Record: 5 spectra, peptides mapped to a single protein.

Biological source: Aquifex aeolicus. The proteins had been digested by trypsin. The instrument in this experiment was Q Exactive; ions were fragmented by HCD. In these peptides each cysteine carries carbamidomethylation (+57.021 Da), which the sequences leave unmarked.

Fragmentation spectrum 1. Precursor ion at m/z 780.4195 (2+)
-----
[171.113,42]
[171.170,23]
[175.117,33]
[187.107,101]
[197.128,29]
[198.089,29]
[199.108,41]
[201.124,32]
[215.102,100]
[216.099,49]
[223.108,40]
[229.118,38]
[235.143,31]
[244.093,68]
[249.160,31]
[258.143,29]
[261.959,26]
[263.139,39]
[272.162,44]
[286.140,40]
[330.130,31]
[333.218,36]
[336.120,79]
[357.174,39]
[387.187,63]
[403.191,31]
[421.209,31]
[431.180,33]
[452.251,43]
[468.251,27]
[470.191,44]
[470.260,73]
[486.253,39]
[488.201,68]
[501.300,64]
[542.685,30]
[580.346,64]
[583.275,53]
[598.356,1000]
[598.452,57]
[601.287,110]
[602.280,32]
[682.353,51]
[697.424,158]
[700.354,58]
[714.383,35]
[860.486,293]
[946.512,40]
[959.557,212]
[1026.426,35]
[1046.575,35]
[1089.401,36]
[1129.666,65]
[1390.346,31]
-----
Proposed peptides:
1. DVN[+0.9840]TGLVYVPPASVK - 99%
Labelled peaks:
m/z 171.113: internal-GL
m/z 187.107: a2
m/z 197.128: internal-VP
m/z 215.102: b2
m/z 235.143: internal-VY-CO
m/z 258.143: internal-ASV
m/z 263.139: internal-VY
m/z 272.162: internal-TGL
m/z 330.130: b3
m/z 333.218: y3
m/z 387.187: internal-N[+0.9840]TGL
m/z 431.180: b4
m/z 452.251: internal-PPASV
m/z 470.191: b5-H2O
m/z 488.201: b5
m/z 501.300: y5
m/z 580.346: y6-H2O
m/z 583.275: b6-H2O
m/z 598.356: y6
m/z 601.287: b6
m/z 682.353: b7-H2O
m/z 697.424: y7
m/z 700.354: b7
m/z 714.383: y14-NH3++
m/z 860.486: y8
m/z 959.557: y9
m/z 1129.666: y11

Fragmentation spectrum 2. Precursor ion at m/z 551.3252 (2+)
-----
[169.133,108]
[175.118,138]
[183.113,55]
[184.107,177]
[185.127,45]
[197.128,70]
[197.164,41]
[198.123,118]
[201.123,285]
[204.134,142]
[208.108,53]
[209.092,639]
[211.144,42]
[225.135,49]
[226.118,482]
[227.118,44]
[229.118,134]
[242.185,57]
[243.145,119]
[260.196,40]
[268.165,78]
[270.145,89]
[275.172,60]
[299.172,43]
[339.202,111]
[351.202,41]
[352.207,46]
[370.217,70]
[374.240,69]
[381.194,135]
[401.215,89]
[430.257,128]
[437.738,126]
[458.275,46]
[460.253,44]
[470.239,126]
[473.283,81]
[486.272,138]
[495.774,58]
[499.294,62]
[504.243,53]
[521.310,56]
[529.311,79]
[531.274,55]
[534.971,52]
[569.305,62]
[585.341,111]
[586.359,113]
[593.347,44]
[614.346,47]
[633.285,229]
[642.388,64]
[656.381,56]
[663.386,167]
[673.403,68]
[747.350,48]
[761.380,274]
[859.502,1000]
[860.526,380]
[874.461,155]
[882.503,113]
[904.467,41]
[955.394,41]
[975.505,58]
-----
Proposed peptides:
1. NKPVAAFVAGK - 99%
Labelled peaks:
m/z 204.134: y2
m/z 225.135: b2-H2O
m/z 226.118: b2-NH3
m/z 243.145: b2
m/z 268.165: internal-PVA
m/z 275.172: y3
m/z 339.202: internal-PVAA
m/z 374.240: y4
m/z 430.257: y9++
m/z 486.272: internal-PVAAF
m/z 521.310: y5
m/z 585.341: internal-PVAAFV
m/z 663.386: y7
m/z 859.502: y9

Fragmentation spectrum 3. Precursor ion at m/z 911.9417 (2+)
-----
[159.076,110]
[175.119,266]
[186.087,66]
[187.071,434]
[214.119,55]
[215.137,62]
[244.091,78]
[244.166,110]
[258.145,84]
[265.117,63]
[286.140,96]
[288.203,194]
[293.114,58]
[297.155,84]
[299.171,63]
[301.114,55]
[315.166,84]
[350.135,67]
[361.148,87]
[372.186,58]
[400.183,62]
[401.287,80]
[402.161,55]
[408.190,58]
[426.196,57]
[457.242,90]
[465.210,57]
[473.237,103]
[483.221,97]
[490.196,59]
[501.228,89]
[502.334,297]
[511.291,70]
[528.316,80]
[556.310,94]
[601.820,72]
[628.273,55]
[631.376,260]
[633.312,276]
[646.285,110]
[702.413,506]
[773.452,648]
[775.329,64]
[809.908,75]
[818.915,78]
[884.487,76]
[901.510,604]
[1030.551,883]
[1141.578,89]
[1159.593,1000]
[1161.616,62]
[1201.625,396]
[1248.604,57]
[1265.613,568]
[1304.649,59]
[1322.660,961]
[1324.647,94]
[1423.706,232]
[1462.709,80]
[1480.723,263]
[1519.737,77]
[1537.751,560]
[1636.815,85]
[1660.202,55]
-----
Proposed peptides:
1. GEVGGTYEEQAAETILR - 99%
Labelled peaks:
m/z 159.076: a2
m/z 175.119: y1
m/z 187.071: b2
m/z 214.119: internal-VGG
m/z 215.137: internal-TI
m/z 258.145: a3
m/z 265.117: internal-TY
m/z 286.140: b3
m/z 288.203: y2
m/z 293.114: internal-YE
m/z 315.166: internal-VGGT
m/z 372.186: a5
m/z 400.183: b5
m/z 401.287: y3
m/z 473.237: a6
m/z 483.221: b6-H2O
m/z 501.228: b6
m/z 502.334: y4
m/z 631.376: y5
m/z 646.285: b7-H2O
m/z 702.413: y6
m/z 773.452: y7
m/z 775.329: b8-H2O
m/z 809.908: y15-H2O++
m/z 818.915: y15++
m/z 884.487: y8-NH3
m/z 901.510: y8
m/z 1030.551: y9
m/z 1141.578: y10-H2O
m/z 1159.593: y10
m/z 1304.649: y11-H2O
m/z 1322.660: y11
m/z 1423.706: y12
m/z 1462.709: y13-H2O
m/z 1480.723: y13
m/z 1519.737: y14-H2O
m/z 1537.751: y14
m/z 1636.815: y15

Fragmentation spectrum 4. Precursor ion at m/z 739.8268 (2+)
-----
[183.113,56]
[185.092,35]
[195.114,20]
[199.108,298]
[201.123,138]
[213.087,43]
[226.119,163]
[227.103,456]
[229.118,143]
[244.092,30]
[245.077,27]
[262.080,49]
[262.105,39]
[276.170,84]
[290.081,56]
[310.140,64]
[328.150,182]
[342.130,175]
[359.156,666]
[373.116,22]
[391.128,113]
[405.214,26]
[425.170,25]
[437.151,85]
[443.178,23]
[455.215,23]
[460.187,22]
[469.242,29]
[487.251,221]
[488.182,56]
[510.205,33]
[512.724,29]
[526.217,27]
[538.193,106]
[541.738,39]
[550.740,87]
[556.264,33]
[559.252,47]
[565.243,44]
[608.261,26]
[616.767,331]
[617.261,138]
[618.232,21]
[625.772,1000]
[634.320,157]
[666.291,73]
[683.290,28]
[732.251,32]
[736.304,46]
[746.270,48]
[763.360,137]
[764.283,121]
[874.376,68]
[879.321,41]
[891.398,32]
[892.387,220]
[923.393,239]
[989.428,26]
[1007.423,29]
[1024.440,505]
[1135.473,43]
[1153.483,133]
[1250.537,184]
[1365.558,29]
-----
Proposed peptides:
1. IDPETCEFKPQD - 99%
Labelled peaks:
m/z 185.092: internal-DP-CO
m/z 199.108: internal-PE-CO
m/z 201.123: a2
m/z 213.087: internal-DP
m/z 226.119: internal-PQ
m/z 227.103: internal-PE
m/z 229.118: b2
m/z 244.092: y2-H2O
m/z 245.077: y2-NH3
m/z 262.105: y2
m/z 276.170: internal-FK
m/z 290.081: internal-CE
m/z 310.140: internal-PET-H2O
m/z 328.150: internal-PET
m/z 342.130: y3-NH3
m/z 359.156: y3
m/z 373.116: internal-ETC-H2O
m/z 391.128: internal-ETC
m/z 405.214: internal-EFK
m/z 437.151: internal-CEF
m/z 443.178: internal-DPET
m/z 455.215: b4
m/z 469.242: y4-H2O
m/z 487.251: y4
m/z 488.182: internal-PETC
m/z 512.724: y8++
m/z 538.193: internal-TCEF
m/z 556.264: b5
m/z 565.243: internal-CEFK
m/z 616.767: y10-H2O++
m/z 617.261: y10-NH3++
m/z 625.772: y10++
m/z 634.320: y5
m/z 683.290: y11++
m/z 763.360: y6
m/z 923.393: y7
m/z 1007.423: y8-NH3
m/z 1024.440: y8
m/z 1135.473: y9-H2O
m/z 1153.483: y9
m/z 1250.537: y10
m/z 1365.558: y11

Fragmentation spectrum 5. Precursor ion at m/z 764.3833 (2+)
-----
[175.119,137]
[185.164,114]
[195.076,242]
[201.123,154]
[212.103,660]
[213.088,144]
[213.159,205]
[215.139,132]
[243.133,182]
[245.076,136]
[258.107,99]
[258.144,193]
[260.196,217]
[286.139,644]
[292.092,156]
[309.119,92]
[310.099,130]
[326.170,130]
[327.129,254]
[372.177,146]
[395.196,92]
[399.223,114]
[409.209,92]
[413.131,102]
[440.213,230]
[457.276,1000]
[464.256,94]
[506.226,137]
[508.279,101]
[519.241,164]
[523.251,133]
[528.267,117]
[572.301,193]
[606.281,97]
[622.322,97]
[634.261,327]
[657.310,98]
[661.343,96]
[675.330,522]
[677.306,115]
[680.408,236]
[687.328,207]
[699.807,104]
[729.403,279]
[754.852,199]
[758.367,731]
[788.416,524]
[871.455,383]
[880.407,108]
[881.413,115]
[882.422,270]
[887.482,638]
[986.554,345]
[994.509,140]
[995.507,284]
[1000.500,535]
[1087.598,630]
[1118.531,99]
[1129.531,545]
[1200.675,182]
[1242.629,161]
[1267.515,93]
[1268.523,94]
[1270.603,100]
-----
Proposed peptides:
1. ADVLEEIADDPNVK - 99%
Labelled peaks:
m/z 258.144: a3
m/z 286.139: b3
m/z 327.129: internal-DPN
m/z 372.177: internal-LEE
m/z 399.223: b4
m/z 457.276: y4
m/z 528.267: b5
m/z 572.301: y5
m/z 657.310: b6
m/z 687.328: y6
m/z 758.367: y7
m/z 871.455: y8
m/z 1000.500: y9
m/z 1129.531: y10
m/z 1242.629: y11

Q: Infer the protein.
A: Succinyl-CoA ligase alpha subunit (sucD1, O67729).

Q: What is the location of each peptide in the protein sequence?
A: DVNTGLVYVPPASVK (96-110), ADVLEEIADDPNVK (225-238), GEVGGTYEEQAAETILR (244-260), NKPVAAFVAGK (268-278), IDPETCEFKPQD (357-368).

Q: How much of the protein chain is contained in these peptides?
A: Covered residues: 69/368 (19%).